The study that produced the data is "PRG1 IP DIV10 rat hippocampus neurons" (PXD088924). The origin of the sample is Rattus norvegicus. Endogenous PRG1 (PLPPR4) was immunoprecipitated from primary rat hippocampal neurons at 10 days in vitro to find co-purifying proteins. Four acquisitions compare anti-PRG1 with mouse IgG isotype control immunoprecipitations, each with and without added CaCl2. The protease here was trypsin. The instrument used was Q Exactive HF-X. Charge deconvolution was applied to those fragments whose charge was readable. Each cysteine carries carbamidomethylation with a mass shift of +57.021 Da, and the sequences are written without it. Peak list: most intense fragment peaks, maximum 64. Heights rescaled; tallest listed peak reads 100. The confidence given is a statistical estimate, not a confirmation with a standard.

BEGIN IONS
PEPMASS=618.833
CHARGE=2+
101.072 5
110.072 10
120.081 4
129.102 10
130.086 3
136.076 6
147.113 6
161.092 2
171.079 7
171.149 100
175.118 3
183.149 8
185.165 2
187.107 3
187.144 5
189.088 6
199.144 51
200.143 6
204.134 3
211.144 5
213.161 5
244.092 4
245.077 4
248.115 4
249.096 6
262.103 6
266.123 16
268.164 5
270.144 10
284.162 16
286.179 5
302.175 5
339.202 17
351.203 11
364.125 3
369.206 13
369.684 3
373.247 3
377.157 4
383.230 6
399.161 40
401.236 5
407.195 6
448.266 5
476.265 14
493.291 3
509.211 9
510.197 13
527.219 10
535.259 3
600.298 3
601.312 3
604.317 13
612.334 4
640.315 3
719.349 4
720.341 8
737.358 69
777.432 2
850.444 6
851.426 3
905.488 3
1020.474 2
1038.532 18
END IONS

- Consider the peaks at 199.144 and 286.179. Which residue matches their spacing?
  The gap comes to 87.035. The residue that fits is serine (S), residue mass 87.032.

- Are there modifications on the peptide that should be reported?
  No, none to report.

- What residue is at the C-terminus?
  Residue: aspartate (D).

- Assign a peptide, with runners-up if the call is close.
  1) VVSTLPIQHQD (prob. 0.99)

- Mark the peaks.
  101.072 = Q immonium, 110.072 = H immonium, 161.092 = int(ST-CO), 171.149 = a2, 183.149 = int(LP-CO), 187.107 = int(VS), 189.088 = int(ST), 199.144 = b2, 211.144 = int(LP), 244.092 = y2-H2O, 245.077 = y2-NH3, 262.103 = y2, 266.123 = int(QH), 268.164 = b3-H2O, 286.179 = b3, 339.202 = int(PIQ), 399.161 = y3, 476.265 = int(PIQH), 509.211 = y4-H2O, 510.197 = y4-NH3, 527.219 = y4, 604.317 = int(PIQHQ), 640.315 = y5, 719.349 = y6-H2O, 720.341 = y6-NH3, 737.358 = y6, 850.444 = y7, 1038.532 = y9

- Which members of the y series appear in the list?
  y2, y3, y4, y5, y6, y7 and y9.

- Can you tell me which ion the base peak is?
  mz=171.149; ion=a2; description=the first 2 residues (VV), charge 1+, minus CO

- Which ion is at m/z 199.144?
  You are looking at b2 at m/z 199.144, which corresponds to the first 2 residues (VV), charge 1+.

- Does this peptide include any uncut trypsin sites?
  No site was missed.